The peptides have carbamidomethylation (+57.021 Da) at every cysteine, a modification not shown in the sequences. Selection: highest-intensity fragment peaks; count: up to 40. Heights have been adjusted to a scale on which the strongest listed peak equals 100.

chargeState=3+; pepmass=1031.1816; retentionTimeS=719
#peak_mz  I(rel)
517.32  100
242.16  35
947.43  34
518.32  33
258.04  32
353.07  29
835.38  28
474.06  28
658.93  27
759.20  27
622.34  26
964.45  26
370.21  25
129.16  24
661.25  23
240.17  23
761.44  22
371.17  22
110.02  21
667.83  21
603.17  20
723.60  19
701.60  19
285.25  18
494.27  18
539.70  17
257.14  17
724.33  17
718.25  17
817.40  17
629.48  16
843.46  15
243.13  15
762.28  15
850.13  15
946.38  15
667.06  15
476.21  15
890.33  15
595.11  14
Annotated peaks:
* 517.32 = y4
* 761.44 = y6
* 890.33 = y7
* 947.43 = y8
* 759.20 = y14++
* 258.04 = b2
* 494.27 = b4
* 622.34 = b5
* 835.38 = b8
* 964.45 = b9
* 667.83 = b12++
* 724.33 = b13++
* 129.16 = y1-H2O
* 242.16 = y2-H2O
* 240.17 = b2-H2O
* 476.21 = b4-H2O
* 661.25 = b6-H2O
* 718.25 = b7-H2O
* 817.40 = b8-H2O
* 946.38 = b9-H2O
* 843.46 = b16-H2O++
* 110.02 = immonium H
* 518.32 = y4 isotope
ID: EQVHQGGVELQQLEAGLQEAGEEDTRLK
ID confidence: 99%
Close rivals: none found
Modifications: none; Elemental formula: C129H211N39O49; Explained intensity: 65%; Bonds covered: 12 of 27; Measured neutral mass: 3090.523 Da; Residues the ladder does not order: E1-Q2, V3-H4, G6-V8, L10-Q12, A15-A20, E23-D24, T25-K28

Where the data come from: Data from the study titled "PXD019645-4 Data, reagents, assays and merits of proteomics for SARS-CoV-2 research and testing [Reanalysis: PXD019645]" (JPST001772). Enzymatic digestion was performed using trypsin. Instrument used: Orbitrap Fusion Lumos. Fragment tolerance: 0.5 m/z.